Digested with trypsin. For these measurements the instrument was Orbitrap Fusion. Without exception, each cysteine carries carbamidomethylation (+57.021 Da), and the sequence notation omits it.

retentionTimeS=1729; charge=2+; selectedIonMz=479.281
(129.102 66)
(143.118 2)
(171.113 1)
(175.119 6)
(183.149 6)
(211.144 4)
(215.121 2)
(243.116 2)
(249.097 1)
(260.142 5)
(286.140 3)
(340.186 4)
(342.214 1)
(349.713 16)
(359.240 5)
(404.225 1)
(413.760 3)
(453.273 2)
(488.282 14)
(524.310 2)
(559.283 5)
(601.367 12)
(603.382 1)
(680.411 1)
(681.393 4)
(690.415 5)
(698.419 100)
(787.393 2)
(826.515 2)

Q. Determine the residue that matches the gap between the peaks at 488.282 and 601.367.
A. The step is 113.085; leucine or isoleucine (L/I) has residue mass 113.084 and matches it.

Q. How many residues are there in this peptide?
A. 8 residues long.

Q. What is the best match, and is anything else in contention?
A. MKPLELAR [secure, 99%]

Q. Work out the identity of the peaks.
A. y1 (175.119), internal-PL-CO (183.149), internal-PL (211.144), b2-NH3 (243.116), b2 (260.142), internal-PLE (340.186), y3-NH3 (342.214), y6++ (349.713), y3 (359.240), y7++ (413.760), internal-PLEL (453.273), y4 (488.282), internal-PLELA (524.310), y5 (601.367), y6-H2O (680.411), y6-NH3 (681.393), y6 (698.419), y7 (826.515)